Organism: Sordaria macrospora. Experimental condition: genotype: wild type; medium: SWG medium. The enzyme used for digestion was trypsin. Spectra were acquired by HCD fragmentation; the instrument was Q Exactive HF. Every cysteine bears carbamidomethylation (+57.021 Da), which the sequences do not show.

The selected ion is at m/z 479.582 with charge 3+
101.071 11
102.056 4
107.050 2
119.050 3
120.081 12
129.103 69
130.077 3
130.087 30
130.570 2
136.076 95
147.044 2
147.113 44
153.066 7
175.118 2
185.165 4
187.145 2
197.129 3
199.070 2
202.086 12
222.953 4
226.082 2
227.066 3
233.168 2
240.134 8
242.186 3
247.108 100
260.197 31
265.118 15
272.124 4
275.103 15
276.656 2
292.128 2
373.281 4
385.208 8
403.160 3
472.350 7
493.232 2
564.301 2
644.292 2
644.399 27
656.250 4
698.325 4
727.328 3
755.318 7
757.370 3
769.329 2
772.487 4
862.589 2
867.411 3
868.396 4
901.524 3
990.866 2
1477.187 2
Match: EYQDEKGDVILK, probability 99%
Modified residues: none; Formula: C63H101N15O23; Cleavages seen: 6 of 11; Protein's organism: Sordaria macrospora; Precursor neutral mass: 1435.724 Da; Residues whose order the peaks leave open: E1-E5, G7-D8
Peaks accounted for: 147.113 = y1 | 260.197 = y2 | 373.281 = y3 | 187.145 = y3(2+) | 472.350 = y4 | 644.399 = y6 | 772.487 = y7 | 129.103 = y1-H2O | 130.087 = y1-NH3 | 242.186 = y2-H2O | 564.301 = y10-NH3(2+) | 275.103 = b2-H2O | 403.160 = b3-H2O | 102.056 = a1 | 265.118 = a2 | 272.124 = int GDV | 292.128 = int YQ | 385.208 = int GDVI | 101.071 = imm(Q) | 136.076 = imm(Y)